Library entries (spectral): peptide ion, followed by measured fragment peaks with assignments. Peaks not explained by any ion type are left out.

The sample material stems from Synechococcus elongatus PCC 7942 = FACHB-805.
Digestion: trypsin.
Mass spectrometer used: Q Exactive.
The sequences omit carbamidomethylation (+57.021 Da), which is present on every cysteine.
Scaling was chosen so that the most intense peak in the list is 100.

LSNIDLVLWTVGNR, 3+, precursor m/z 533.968
112.087:7 [R-NH3 immonium]
158.092:7 [y1-NH3]
159.092:100 [W immonium]
173.128:27 [a2]
175.119:21 [y1]
183.113:7 [b2-H2O]
185.165:9 [LV-CO internal]
200.139:10 [NI-CO internal]
201.123:19 [b2]
202.082:14 [SN internal]
213.159:7 [LV internal]
228.134:9 [NI internal]
229.118:15 [ID internal]
272.133:6 [y2-NH3]
300.170:10 [LW internal]
315.165:11 [b3]
328.188:12 [DLV internal]
329.156:10 [y3-NH3]
342.201:10 [IDL internal]
343.160:10 [NID internal]
346.183:40 [y3]
358.179:7 [y6-NH3²⁺]
428.251:4 [b4]
430.192:8 [SNID internal]
441.270:7 [IDLV internal]
445.252:36 [y4]
525.266:7 [b5-H2O]
526.246:6 [b5-NH3]
543.276:14 [b5]
546.299:71 [y5]
656.359:7 [b6]
714.366:4 [y6-H2O]
732.378:42 [y6]
827.448:7 [y7-H2O]
845.461:15 [y7]
Confidence in the match: high

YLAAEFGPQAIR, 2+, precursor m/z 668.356
101.071:7 [Q immonium]
102.055:5 [E immonium]
115.087:8 [AA-CO internal]
120.081:16 [F immonium]
136.076:100 [Y immonium]
143.081:12 [AA internal]
155.081:1 [GP internal]
157.133:4 [LA-CO internal]
158.092:3 [y1-NH3]
173.092:2 [AE-CO internal]
175.119:21 [y1]
185.129:5 [LA internal]
201.087:6 [AE internal]
226.118:6 [PQ internal]
249.160:69 [a2]
256.165:3 [LAA internal]
272.124:7 [AAE internal]
277.154:37 [b2]
283.140:4 [GPQ internal]
288.203:4 [y2]
297.156:3 [PQA internal]
348.192:15 [b3]
354.176:4 [GPQA internal]
359.240:4 [y3]
394.724:2 [y7²⁺]
419.228:2 [b4]
567.325:2 [y5-NH3]
584.351:12 [y5]
624.346:3 [y6-NH3]
641.372:26 [y6]
771.416:2 [y7-NH3]
788.440:35 [y7]
899.469:2 [y8-H2O]
917.482:15 [y8]
988.520:20 [y9]
1059.557:43 [y10]
1172.639:2 [y11]
Confidence in the match: high

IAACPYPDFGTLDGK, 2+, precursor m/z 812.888
120.081:19 [F immonium]
129.102:16 [y1-H2O]
133.043:58 [C(cam) immonium]
136.076:29 [Y immonium]
147.113:8 [y1]
157.133:35 [a2]
185.092:6 [PD-CO internal]
185.128:100 [b2]
187.108:7 [y2-NH3]
197.128:10 [TL-H2O internal]
204.080:12 [AC-CO internal]
204.134:21 [y2]
213.087:15 [PD internal]
215.139:12 [TL internal]
232.075:21 [AC internal]
233.128:42 [PY-CO internal]
256.165:44 [b3]
261.123:17 [PY internal]
303.112:12 [AAC internal]
319.161:15 [y3]
360.155:9 [PDF internal]
388.201:10 [a4]
416.196:7 [b4]
421.153:19 [CPY internal]
432.245:11 [y4]
475.233:7 [y9²⁺]
518.223:6 [PDFGT internal]
533.292:6 [y5]
590.313:14 [y6]
737.382:31 [y7]
852.409:8 [y8]
931.451:14 [y9-H2O]
949.461:83 [y9]
1112.527:9 [y10]
1209.579:46 [y11]
Confidence in the match: high